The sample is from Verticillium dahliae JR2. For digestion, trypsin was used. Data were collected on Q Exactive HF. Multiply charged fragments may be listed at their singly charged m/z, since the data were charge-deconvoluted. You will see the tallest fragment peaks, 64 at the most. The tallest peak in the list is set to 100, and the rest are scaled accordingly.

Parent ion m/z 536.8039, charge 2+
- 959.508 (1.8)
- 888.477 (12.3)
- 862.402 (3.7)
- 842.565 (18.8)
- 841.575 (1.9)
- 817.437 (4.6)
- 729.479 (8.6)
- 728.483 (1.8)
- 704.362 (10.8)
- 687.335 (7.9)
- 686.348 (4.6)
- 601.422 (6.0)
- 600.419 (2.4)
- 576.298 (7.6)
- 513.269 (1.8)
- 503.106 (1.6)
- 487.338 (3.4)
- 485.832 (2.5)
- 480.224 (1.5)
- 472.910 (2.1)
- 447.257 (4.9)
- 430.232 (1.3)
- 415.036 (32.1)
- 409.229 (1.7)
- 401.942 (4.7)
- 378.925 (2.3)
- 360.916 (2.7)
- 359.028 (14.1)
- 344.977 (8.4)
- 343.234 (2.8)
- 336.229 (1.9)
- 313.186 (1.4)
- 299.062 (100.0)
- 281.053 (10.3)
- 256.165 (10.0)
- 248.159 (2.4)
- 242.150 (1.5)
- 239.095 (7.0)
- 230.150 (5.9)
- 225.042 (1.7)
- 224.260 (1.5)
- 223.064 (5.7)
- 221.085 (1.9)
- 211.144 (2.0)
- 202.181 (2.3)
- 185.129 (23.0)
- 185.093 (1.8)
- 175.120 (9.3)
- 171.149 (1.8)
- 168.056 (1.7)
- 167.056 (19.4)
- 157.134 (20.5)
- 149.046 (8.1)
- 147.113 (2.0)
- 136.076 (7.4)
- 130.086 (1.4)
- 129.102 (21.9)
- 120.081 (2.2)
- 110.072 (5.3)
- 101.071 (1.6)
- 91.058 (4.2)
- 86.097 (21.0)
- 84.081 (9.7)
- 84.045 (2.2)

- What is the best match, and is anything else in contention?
  LAALQEAQTK
Certainty: almost certain

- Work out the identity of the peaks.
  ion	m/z
immonium E-H2O	84.05
immonium K-NH3	84.08
immonium L/I	86.10
immonium Q	101.07
y1-H2O	129.10
y1-NH3	130.09
y1	147.11
a2	157.13
b2	185.13
y2-H2O	230.15
y2	248.16
b3	256.17
ALQ internal	313.19
y7++	409.23
y4-NH3	430.23
y4	447.26
y5	576.30
y6-H2O	686.35
y6-NH3	687.34
y6	704.36
y7	817.44
y8	888.48
y9	959.51

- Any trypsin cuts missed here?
  The peptide contains none.

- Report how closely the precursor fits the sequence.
  The m/z should be 536.8035 in theory, so the error is +0.8 ppm.

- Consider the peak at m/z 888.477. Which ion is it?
  mz=888.477; ion=y8; description=the last 8 residues (ALQEAQTK), charge 1+

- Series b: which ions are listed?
  b2 and b3.